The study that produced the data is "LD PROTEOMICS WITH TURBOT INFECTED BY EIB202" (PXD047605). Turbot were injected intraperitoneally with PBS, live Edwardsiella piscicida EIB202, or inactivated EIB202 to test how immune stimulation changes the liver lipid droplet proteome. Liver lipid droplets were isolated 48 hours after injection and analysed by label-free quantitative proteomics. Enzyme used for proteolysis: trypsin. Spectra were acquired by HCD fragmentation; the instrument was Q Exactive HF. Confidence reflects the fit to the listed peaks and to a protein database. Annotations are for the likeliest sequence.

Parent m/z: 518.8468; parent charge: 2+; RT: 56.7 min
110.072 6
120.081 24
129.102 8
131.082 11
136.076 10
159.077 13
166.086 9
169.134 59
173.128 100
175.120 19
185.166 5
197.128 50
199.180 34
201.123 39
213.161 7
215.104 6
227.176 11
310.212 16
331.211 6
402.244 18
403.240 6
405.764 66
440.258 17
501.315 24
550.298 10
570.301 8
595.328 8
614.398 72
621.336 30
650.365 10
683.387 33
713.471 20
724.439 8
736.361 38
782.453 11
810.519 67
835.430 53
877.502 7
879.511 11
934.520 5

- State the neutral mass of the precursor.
  It is 1035.679 Da, since (m/z − 1.00728) × 2 gives that value.

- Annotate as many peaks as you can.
  175.120 y1 | 331.211 y3 | 402.244 y4 | 501.315 y5 | 614.398 y6 | 713.471 y7 | 810.519 y8 | 405.764 y8(2+) | 227.176 b2 | 199.180 a2 | 310.212 LPV internal

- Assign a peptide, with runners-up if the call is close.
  {"LLPVLVAGVR": "near certain, 99%"}
Looks chimeric with: SIVDAFLDR [z=2] - 201.123 b2 | 550.298 y4 | 621.336 y5 | 736.361 y6 | 835.430 y7